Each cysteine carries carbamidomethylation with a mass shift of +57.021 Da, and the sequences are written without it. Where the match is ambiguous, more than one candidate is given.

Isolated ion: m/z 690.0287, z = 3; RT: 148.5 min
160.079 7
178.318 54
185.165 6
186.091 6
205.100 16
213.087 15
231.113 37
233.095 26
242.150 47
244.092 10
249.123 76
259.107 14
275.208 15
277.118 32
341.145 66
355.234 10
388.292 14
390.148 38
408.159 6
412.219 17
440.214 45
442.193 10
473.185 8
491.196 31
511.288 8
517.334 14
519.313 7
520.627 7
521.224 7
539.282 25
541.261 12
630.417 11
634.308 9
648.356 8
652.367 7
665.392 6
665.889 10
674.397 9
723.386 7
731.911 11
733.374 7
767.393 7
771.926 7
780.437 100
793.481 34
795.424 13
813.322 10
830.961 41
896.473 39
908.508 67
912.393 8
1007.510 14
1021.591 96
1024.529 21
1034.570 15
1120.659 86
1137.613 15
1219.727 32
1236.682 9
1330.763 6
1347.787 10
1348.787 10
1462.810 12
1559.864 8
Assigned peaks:
y2 +KK	275.208
y3 +L	388.292
y4 +E	517.334
y5 +L	630.417
y6 +Y	793.481
y7 +D	908.508
y8 +I	1021.591
y9 +V	1120.659
y10 +V	1219.727
y11 +Q	1347.787
y11²⁺	674.397
y12 +D	1462.810
y12²⁺	731.911
y13 +P	1559.864
y13²⁺	780.437
y14²⁺ +T	830.961
y15²⁺ +M	896.473
b2 +EF	277.118
b3 +M	408.159
y11-NH3	1330.763
y11-H2O²⁺	665.392
y11-NH3²⁺	665.889
y13-NH3²⁺	771.926
b2-H2O	259.107
b3-H2O	390.148
b4-H2O	491.196
a2	249.123
internal-MT-CO	205.100
internal-PD	213.087
internal-MT	233.095
internal-DQ	244.092
internal-PDQ	341.145
internal-PDQV	440.214
internal-TPDQ	442.193
internal-DYLE	521.224
internal-PDQVV	539.282
internal-PDQVVI	652.367
y11+i	1348.787
Top candidate: EFMTPDQVVIDYLELKK (more likely than not) or EFMTPDQVVIDYIELKK (less likely)
I/L variants: identical fragment masses.
Neutral mass: 2067.064 Da

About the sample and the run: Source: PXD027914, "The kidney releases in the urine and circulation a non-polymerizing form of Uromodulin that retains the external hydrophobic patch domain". Sample conditions: organism: Homo sapiens; method: Orbitrap Fusion Lumos, trypsin digest, EThcD. The enzyme used for digestion was trypsin. Acquired with HCD fragmentation.